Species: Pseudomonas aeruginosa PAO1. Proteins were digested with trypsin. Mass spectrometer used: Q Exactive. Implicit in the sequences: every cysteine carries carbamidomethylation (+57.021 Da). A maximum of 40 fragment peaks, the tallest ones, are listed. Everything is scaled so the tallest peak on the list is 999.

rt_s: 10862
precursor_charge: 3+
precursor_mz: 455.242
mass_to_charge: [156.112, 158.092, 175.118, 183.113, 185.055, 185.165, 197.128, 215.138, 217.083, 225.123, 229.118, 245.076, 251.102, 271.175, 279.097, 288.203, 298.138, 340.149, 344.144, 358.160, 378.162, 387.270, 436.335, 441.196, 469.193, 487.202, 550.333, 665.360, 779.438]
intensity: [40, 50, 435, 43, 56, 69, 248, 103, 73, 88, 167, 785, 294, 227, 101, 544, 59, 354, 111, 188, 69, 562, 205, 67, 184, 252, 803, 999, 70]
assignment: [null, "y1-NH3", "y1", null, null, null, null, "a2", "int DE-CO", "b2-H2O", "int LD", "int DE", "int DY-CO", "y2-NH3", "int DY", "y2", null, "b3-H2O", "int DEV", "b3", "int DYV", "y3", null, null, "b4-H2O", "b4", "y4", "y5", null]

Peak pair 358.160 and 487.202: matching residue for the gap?
The gap amounts to 129.042; the matching residue is glutamate (E) at residue mass 129.043.

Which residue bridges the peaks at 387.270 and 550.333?
The separation is 163.063, consistent with tyrosine (Y) at residue mass 163.063.

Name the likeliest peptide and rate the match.
ELDEVIDYVLR, probability 0.99

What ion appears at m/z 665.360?
The peak at m/z 665.360 is assigned to y5, which represents the last 5 residues (DYVLR), charge 1+.